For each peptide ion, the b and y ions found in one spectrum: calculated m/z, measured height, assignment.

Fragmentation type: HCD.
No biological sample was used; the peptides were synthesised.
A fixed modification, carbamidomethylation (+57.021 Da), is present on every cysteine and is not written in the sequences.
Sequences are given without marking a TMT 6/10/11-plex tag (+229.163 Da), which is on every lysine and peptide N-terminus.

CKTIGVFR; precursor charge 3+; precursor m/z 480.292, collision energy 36
175.119 729 y1
322.187 60 y2
374.233 90 b2^2
390.201 60 b1
424.757 220 b3^2
478.277 180 y4
481.299 190 b4^2
509.810 999 b5^2
525.337 130 y7^2
559.344 619 b6^2
591.361 90 y5
632.878 280 b7^2
692.409 120 y6
1018.612 40 b5

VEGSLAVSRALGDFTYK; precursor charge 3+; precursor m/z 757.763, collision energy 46
329.239 709 b1
376.276 849 y1
394.231 20 y4^2
458.281 450 b2
515.303 250 b3
539.339 470 y2
564.832 120 b9^2
602.335 969 b4
640.387 270 y3
650.367 20 y9^2
685.404 40 b12^2
715.419 849 b5
742.917 230 b13^2
743.417 210 y11^2
786.456 999 b6
787.455 599 y4
816.451 10 b14^2
885.524 250 b7
902.482 40 y5
907.504 30 y15^2
959.504 140 y6
972.025 20 y16^2
972.556 100 b8
1072.588 50 y7
1128.657 20 b9
1143.625 50 y8
1484.827 20 b13
1485.826 20 y11

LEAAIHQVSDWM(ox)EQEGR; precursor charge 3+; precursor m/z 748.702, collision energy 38
175.119 70 y1
232.140 140 y2
343.254 60 b1
361.183 30 y3
432.761 410 b6^2
472.297 90 b2
489.242 80 y4
496.790 569 b7^2
543.334 200 b3
546.324 80 b8^2
589.840 10 b9^2
614.371 929 b4
618.284 90 y5
647.354 130 b10^2
727.455 999 b5
759.326 20 y12^2
765.320 40 y6
864.514 130 b6
951.399 70 y7
1066.426 20 y8
1153.458 110 y9
1252.526 60 y10
1380.585 20 y11

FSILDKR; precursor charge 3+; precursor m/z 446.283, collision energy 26
175.119 20 y1
266.692 999 y2^2
377.239 10 b1
464.271 20 b2
577.355 40 b3
581.865 40 b6^2
690.439 10 b4
805.466 380 b5

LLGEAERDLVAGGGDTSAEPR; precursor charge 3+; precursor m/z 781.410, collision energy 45
175.119 390 y1
272.172 999 y2
343.254 270 b1
401.214 10 y3
456.338 130 b2
472.251 40 y4
499.795 30 b7^2
513.360 90 b3
557.309 130 b8^2
559.283 40 y5
613.851 60 b9^2
642.402 250 b4
660.331 250 y6
663.385 70 b10^2
698.904 40 b11^2
713.440 150 b5
727.414 30 b12^2
750.874 20 y15^2
755.925 30 b13^2
775.358 10 y7
784.436 30 b14^2
832.380 20 y8
841.949 160 b15^2
850.914 10 y17^2
889.401 30 y9
892.473 20 b16^2
935.989 10 b17^2
946.422 100 y10
971.508 10 b18^2
1000.488 20 y20^2
1017.460 140 y11
1113.610 20 b8
1116.528 60 y12
1229.612 60 y13
1344.639 20 y14
1700.820 10 y17